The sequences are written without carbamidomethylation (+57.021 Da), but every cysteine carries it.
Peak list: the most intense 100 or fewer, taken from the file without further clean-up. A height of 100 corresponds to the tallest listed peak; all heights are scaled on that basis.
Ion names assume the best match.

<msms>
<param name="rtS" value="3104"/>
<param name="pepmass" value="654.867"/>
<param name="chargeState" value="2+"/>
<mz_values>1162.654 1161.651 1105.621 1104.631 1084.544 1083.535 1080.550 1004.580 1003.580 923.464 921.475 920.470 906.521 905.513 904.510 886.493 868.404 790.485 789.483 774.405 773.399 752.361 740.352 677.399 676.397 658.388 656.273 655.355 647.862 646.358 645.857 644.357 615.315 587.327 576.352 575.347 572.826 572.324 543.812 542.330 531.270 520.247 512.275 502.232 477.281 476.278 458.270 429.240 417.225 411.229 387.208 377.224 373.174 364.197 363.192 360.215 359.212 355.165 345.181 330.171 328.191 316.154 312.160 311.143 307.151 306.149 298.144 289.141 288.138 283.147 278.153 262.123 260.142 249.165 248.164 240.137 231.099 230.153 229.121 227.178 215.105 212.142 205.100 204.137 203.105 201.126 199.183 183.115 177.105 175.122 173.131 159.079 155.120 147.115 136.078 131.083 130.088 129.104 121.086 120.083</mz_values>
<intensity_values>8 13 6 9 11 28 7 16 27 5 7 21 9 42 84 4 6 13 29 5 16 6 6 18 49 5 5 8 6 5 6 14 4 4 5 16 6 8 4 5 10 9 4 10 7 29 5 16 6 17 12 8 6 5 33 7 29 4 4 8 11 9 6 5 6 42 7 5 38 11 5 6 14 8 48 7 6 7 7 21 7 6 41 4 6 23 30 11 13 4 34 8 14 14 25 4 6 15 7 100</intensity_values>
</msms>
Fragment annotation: 147.115 y1 +K, 248.164 y2 +T, 363.192 y3 +D, 476.278 y4 +I, 575.347 y5 +V, 676.397 y6 +T, 789.483 y7 +I, 904.510 y8 +D, 1003.580 y9 +V, 1104.631 y10 +T, 1161.651 y11 +G, 205.100 b2 +FG, 306.149 b3 +T, 520.247 b5 +VD, 129.104 y1-H2O, 130.088 y1-NH3, 230.153 y2-H2O, 345.181 y3-H2O, 458.270 y4-H2O, 658.388 y6-H2O, 886.493 y8-H2O, 543.812 y10-H2O(2+), 572.324 y11-H2O(2+), 288.138 b3-H2O, 387.208 b4-H2O, 502.232 b5-H2O, 177.105 a2, 278.153 a3, 645.857 parent-H2O(2+), 131.083 int(GT-CO), 159.079 int(GT), 173.131 int(TV-CO), 183.115 int(TV-H2O), 201.126 int(TV), 215.105 int(VD), 229.121 int(DI), 298.144 int(TVD-H2O), 312.160 int(DIT-H2O), 316.154 int(TVD), 328.191 int(VDI), 330.171 int(DIT), 373.174 int(GTVD), 429.240 int(TVDI), 120.083 F immonium, 121.086 F immonium isotope, 249.165 y2 isotope, 289.141 b3-H2O isotope, 307.151 b3 isotope, 364.197 y3 isotope, 477.281 y4 isotope, 572.826 y11-H2O(2+) isotope, 576.352 y5 isotope, 646.358 parent-H2O(2+) isotope, 677.399 y6 isotope, 790.485 y7 isotope, 905.513 y8 isotope, 906.521 y8 2nd isotope, 1004.580 y9 isotope, 1162.654 y11 isotope
Candidates:
* FGTVDITVIDTK [99%]
Calculated monoisotopic mass: 1307.6973 Da | Explained intensity: 71% | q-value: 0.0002 | Taxon: Carnobacterium maltaromaticum | Neutral mass: 1307.719 Da | Stretches of unproven order: none

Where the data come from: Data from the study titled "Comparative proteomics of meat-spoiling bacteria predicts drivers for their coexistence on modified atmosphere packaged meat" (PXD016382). Sample conditions: material: bacterial cells; medium: meat simulation medium; time: exponential growth phase. The protein sample was treated with trypsin for digestion. Fragmentation: HCD; instrument: Q Exactive HF-X.